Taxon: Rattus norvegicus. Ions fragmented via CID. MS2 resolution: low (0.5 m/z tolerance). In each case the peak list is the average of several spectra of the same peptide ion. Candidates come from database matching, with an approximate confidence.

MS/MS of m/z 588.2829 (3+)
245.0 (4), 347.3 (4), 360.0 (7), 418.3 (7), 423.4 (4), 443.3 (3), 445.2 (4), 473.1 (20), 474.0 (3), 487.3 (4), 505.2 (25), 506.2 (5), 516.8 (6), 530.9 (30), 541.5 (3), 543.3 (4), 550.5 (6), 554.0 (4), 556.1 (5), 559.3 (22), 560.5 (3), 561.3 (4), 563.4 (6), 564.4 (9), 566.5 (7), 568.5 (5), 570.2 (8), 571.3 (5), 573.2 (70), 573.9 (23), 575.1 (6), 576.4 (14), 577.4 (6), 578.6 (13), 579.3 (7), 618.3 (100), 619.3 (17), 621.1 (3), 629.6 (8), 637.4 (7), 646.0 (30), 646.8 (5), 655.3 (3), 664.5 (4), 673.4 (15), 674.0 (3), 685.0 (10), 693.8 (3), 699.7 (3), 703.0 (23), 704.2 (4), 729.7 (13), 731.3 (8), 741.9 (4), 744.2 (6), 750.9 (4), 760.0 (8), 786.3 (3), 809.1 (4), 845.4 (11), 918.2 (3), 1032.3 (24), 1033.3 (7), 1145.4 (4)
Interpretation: DEDITESQNILSAAEK, 99%
Modified residues: none; Elemental formula: C72H119N19O32; Cleavages seen: 9 of 15; Organism: Rattus norvegicus
Explained peaks:
  245.0 b2
  360.0 b3
  423.4 y8++
  473.1 b4
  474.0 b4 isotope
  505.2 y5
  506.2 y5 isotope
  516.8 b9++
  530.9 y10++
  556.1 b5-H2O
  564.4 b10-H2O++
  573.2 b10++
  618.3 y6
  619.3 y6 isotope
  646.0 y12++
  673.4 b12++
  731.3 y7
  760.0 y14++
  845.4 y8
  918.2 b8
  1032.3 b9
  1033.3 b9 isotope
  1145.4 b10